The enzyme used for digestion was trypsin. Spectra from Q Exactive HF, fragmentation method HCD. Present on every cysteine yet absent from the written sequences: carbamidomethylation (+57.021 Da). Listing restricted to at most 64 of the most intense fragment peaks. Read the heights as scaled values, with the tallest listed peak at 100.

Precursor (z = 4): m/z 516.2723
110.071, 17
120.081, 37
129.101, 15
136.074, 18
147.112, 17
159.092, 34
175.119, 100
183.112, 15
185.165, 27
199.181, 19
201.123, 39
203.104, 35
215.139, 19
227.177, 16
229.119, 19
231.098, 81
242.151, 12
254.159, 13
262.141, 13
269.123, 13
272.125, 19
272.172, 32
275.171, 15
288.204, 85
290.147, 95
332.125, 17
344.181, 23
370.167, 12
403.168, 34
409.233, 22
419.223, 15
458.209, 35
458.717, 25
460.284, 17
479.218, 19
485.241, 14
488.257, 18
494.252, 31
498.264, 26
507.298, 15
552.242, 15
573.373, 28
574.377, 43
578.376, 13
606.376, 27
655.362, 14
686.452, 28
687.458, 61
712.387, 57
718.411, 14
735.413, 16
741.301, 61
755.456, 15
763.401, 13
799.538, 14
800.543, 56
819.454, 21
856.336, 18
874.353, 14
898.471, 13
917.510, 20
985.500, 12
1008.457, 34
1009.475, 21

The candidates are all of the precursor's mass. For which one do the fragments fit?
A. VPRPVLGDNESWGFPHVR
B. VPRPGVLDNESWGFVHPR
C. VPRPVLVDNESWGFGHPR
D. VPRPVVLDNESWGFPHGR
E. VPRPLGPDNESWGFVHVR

Option B: VPRPGVLDNESWGFVHPR.

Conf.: 99%
Ions assigned: immonium H at 110.071 | immonium F at 120.081 | immonium W at 159.092 | y1 at 175.119 | b5^2 at 254.159 | y2 at 272.172 | y3 at 409.233 | b5 at 507.298 | a6 at 578.376 | b6 at 606.376 | y5 at 655.362 | y6 at 712.387 | y7 at 898.471 | y8 at 985.500
Probably co-isolated: TEIIILATR (2+), giving b2 at 231.098 | b3 at 344.181 | y4 at 460.284 | y5 at 573.373 | y6 at 686.452 | y7 at 799.538